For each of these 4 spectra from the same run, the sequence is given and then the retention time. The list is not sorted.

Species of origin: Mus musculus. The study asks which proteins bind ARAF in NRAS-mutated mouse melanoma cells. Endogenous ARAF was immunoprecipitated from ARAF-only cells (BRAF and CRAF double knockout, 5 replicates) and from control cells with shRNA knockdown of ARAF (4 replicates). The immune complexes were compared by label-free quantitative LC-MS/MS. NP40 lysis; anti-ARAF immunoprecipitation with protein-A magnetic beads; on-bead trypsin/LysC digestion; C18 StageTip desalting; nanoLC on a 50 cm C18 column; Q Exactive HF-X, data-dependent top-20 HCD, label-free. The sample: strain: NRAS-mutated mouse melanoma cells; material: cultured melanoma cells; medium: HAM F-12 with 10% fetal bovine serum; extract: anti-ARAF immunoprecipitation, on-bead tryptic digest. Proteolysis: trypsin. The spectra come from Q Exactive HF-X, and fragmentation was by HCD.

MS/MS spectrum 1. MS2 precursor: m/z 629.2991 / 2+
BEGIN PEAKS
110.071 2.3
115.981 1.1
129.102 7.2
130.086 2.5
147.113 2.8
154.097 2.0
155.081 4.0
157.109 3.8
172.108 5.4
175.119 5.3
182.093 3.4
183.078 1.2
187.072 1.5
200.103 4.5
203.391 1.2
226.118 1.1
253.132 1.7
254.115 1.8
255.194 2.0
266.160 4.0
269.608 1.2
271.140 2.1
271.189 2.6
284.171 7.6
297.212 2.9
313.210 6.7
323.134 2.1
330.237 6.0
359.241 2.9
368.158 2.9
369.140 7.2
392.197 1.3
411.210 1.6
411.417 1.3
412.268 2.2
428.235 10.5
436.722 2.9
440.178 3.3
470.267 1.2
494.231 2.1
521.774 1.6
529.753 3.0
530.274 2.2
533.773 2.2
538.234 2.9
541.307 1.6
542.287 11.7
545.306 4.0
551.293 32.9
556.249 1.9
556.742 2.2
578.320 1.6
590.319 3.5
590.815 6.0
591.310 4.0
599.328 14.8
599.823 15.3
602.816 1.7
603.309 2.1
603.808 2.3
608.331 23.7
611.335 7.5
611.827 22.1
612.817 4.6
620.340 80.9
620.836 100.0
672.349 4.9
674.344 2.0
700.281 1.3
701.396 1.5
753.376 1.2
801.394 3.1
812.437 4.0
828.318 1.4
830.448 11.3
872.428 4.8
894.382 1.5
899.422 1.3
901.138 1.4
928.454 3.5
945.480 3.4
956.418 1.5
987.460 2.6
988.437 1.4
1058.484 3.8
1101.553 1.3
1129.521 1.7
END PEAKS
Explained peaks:
m/z 147.113: y1
m/z 284.171: y2
m/z 412.268: y3
m/z 541.307: y4
m/z 672.349: y5
m/z 801.394: y6
m/z 872.428: y7
m/z 436.722: y7++
m/z 987.460: y8
m/z 494.231: y8++
m/z 1058.484: y9
m/z 529.753: y9++
m/z 1129.521: y10
m/z 200.103: b2
m/z 271.140: b3
m/z 556.249: b10++
m/z 129.102: y1-H2O
m/z 130.086: y1-NH3
m/z 266.160: y2-H2O
m/z 392.197: y6-H2O++
m/z 182.093: b2-H2O
m/z 183.078: b2-NH3
m/z 253.132: b3-H2O
m/z 254.115: b3-NH3
m/z 368.158: b4-H2O
m/z 369.140: b4-NH3
m/z 440.178: b5-NH3
m/z 828.318: b8-H2O
m/z 956.418: b9-H2O
m/z 172.108: a2
m/z 110.071: immonium H
Leading candidate: QAADAEMEKHK
Conf.: 99%
tR = 15.9 min

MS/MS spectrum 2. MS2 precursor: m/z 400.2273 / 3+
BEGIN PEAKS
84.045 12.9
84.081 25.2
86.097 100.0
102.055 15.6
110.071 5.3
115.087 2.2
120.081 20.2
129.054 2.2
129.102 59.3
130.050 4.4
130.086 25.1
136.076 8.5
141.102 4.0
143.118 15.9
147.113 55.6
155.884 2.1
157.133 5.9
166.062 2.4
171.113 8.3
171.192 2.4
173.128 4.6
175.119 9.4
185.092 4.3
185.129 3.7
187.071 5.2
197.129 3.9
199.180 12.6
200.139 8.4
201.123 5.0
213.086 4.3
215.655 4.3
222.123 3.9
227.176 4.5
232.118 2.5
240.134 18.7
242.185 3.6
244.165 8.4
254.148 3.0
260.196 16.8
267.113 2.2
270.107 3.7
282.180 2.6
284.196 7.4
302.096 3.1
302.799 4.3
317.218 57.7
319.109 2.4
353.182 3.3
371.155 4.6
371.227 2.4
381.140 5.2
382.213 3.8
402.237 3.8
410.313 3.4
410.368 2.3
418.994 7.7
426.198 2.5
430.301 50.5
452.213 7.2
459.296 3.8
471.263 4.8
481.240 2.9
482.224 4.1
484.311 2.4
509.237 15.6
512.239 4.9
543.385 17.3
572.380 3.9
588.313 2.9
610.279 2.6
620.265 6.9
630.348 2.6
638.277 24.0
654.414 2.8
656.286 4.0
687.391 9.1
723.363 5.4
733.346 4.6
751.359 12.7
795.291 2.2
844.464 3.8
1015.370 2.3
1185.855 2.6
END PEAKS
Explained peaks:
m/z 147.113: y1
m/z 260.196: y2
m/z 317.218: y3
m/z 430.301: y4
m/z 215.655: y4++
m/z 543.385: y5
m/z 471.263: y9++
m/z 656.286: b6
m/z 129.102: y1-H2O
m/z 130.086: y1-NH3
m/z 242.185: y2-H2O
m/z 654.414: y6-H2O
m/z 240.134: b2-H2O
m/z 452.213: b4-H2O
m/z 509.237: b5-H2O
m/z 638.277: b6-H2O
m/z 751.359: b7-H2O
m/z 102.055: a1
m/z 143.118: int. LG-CO
m/z 171.113: int. LG
m/z 185.092: int. PD-CO
m/z 187.071: int. GE
m/z 199.180: int. LL-CO
m/z 213.086: int. PD
m/z 227.176: int. LL
m/z 270.107: int. PDG
m/z 284.196: int. LLG
m/z 302.096: int. DGE
m/z 84.045: immonium E-H2O
m/z 84.081: immonium K-NH3
m/z 86.097: immonium L/I
Leading candidate: EKPDGELLGIK
Conf.: 99%
tR = 46.5 min

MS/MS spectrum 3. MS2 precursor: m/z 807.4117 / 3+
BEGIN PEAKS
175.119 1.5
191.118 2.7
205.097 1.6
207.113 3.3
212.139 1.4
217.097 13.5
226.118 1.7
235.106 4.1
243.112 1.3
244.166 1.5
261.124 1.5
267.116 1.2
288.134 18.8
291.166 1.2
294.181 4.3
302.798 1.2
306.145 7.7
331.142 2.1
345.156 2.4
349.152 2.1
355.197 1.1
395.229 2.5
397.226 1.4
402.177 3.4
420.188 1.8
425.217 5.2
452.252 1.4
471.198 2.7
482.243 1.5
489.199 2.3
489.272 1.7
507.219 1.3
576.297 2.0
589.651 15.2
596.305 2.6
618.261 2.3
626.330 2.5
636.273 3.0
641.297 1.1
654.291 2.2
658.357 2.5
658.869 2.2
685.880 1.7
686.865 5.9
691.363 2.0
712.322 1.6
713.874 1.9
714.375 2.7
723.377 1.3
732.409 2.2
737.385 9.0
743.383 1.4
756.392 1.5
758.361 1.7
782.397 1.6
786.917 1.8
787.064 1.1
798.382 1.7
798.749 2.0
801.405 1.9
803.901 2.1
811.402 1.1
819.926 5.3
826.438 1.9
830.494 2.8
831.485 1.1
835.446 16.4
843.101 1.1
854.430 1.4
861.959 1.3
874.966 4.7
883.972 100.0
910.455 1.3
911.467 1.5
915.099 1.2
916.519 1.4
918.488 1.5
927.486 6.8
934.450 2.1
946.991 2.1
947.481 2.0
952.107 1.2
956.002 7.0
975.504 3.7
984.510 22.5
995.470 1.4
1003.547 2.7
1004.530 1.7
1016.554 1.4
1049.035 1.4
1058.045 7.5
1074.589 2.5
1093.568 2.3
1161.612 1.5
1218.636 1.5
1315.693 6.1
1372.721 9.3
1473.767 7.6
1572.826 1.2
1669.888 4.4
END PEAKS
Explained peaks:
m/z 291.166: y3
m/z 489.272: y5
m/z 576.297: y6
m/z 732.409: y7
m/z 916.519: y9
m/z 1003.547: y10
m/z 1074.589: y11
m/z 1161.612: y12
m/z 1218.636: y13
m/z 1315.693: y14
m/z 658.357: y14++
m/z 1372.721: y15
m/z 686.865: y15++
m/z 1473.767: y16
m/z 737.385: y16++
m/z 1572.826: y17
m/z 786.917: y17++
m/z 1669.888: y18
m/z 835.446: y18++
m/z 883.972: y19++
m/z 927.486: y20++
m/z 956.002: y21++
m/z 984.510: y22++
m/z 1058.045: y23++
m/z 1093.568: y24++
m/z 235.106: b2
m/z 306.145: b3
m/z 654.291: b7
m/z 826.438: y18-H2O++
m/z 874.966: y19-H2O++
m/z 918.488: y20-H2O++
m/z 946.991: y21-H2O++
m/z 947.481: y21-NH3++
m/z 975.504: y22-H2O++
m/z 1049.035: y23-H2O++
m/z 217.097: b2-H2O
m/z 288.134: b3-H2O
m/z 636.273: b7-H2O
m/z 207.113: a2
m/z 801.405: precursor-H2O+++
m/z 205.097: int. FG
m/z 294.181: int. PPV
m/z 349.152: int. FGGS
m/z 355.197: int. PVTG
m/z 395.229: int. PPVT
m/z 452.252: int. PPVTG
Leading candidate: FSAFGGSPPVTGPGSASALRSPTSGK
Conf.: 99%
tR = 57.4 min

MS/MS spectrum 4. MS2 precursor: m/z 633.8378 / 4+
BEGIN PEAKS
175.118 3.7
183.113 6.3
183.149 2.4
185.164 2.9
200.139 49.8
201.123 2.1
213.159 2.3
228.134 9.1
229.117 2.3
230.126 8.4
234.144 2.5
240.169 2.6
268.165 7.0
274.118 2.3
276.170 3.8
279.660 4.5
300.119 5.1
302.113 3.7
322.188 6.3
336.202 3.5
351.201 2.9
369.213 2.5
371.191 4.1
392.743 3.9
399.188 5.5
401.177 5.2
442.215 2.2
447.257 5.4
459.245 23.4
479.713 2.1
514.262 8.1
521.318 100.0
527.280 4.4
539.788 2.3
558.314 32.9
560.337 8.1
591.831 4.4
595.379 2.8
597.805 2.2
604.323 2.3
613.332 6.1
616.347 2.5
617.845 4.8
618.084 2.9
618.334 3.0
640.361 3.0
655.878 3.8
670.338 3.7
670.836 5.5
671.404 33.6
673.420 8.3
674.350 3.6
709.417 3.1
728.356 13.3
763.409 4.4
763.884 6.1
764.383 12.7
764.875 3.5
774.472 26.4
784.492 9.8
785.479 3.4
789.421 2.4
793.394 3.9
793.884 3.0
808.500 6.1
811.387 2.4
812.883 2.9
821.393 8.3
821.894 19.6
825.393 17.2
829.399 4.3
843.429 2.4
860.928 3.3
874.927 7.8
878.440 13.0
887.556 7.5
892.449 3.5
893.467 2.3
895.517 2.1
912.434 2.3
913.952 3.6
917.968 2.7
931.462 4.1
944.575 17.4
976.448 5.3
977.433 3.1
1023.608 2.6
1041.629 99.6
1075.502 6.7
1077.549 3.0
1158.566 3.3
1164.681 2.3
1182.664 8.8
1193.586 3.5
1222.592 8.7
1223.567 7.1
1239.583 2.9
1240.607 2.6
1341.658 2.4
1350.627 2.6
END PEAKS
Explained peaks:
m/z 175.118: y1
m/z 322.188: y2
m/z 459.245: y3
m/z 230.126: y3++
m/z 558.314: y4
m/z 279.660: y4++
m/z 671.404: y5
m/z 336.202: y5++
m/z 784.492: y6
m/z 392.743: y6++
m/z 1182.664: y10
m/z 591.831: y10++
m/z 655.878: y11++
m/z 401.177: b3
m/z 514.262: b4
m/z 613.332: b5
m/z 728.356: b6
m/z 829.399: b7
m/z 976.448: b8
m/z 1075.502: b9
m/z 1222.592: b10
m/z 825.393: b14++
m/z 874.927: b15++
m/z 931.462: b16++
m/z 442.215: y3-NH3
m/z 811.387: b7-H2O
m/z 479.713: b8-H2O++
m/z 300.119: int. PSD
m/z 399.188: int. PSDV
Leading candidate: REDIVDTM[+15.9949]VFKPSDVLLVHFR
Conf.: 99%
tR = 73.9 min